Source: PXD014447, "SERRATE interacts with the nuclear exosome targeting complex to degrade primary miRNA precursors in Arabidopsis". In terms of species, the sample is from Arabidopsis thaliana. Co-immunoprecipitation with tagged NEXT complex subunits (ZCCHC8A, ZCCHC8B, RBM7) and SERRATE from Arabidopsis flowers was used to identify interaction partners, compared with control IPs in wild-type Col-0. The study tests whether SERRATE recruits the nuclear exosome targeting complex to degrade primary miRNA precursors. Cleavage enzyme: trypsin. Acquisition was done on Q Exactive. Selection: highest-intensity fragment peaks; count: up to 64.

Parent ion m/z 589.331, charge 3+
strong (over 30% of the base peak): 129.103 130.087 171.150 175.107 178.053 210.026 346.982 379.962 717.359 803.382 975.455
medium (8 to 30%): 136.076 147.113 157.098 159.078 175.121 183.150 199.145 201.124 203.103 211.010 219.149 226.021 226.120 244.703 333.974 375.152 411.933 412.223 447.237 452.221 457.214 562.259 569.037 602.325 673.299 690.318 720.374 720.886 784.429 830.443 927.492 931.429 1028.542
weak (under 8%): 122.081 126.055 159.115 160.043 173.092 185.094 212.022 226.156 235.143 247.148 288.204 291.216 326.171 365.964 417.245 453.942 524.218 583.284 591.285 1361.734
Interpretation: VVKPKADTPIDANEIR
P(correct): 0.99
Formula: C77H132N22O25; Monoisotopic mass: 1764.9734 Da; Share of listed intensity explained: 18%; Residues whose order the peaks leave open: P4-D7, A12-N13
Interpreted peaks:
175.121  y1
288.204  y2
417.245  y3
602.325  y5
717.359  y6
830.443  y7
927.492  y8
1028.542  y9
720.374  y13(2+)
784.429  y14(2+)
199.145  b2
171.150  a2
Looks chimeric with: TTGDIQDNWK, 2+, precursor 589.28. Ions: y1 147.113, b2 203.103, b4 375.152, y3 447.237, y5 690.318, y8 975.455